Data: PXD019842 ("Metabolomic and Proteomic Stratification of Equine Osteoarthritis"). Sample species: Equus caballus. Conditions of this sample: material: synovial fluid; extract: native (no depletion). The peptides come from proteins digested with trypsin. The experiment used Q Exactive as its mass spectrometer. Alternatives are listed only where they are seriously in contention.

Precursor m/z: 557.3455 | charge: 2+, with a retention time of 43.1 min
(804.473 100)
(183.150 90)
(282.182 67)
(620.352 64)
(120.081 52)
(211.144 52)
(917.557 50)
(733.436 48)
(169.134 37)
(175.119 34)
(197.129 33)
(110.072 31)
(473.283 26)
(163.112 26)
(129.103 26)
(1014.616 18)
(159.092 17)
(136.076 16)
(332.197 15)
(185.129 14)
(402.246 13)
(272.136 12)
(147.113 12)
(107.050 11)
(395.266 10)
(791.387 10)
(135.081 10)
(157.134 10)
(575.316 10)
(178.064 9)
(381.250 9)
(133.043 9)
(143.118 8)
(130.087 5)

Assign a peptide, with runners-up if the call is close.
{"VPLALFALNR": "confident, 99%"}

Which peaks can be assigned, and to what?
175.119 -> y1; 402.246 -> y3; 473.283 -> y4; 620.352 -> y5; 733.436 -> y6; 804.473 -> y7; 917.557 -> y8; 1014.616 -> y9; 197.129 -> b2; 381.250 -> b4; 272.136 -> y2-NH3; 169.134 -> a2; 157.134 -> LA-CO internal; 183.150 -> PL-CO internal; 185.129 -> LA internal; 211.144 -> PL internal; 282.182 -> PLA internal; 332.197 -> ALF internal; 395.266 -> PLAL internal; 120.081 -> immonium F

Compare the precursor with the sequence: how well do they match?
By calculation the m/z is 557.3426, which means an error of +5.2 ppm.

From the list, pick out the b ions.
b2 and b4.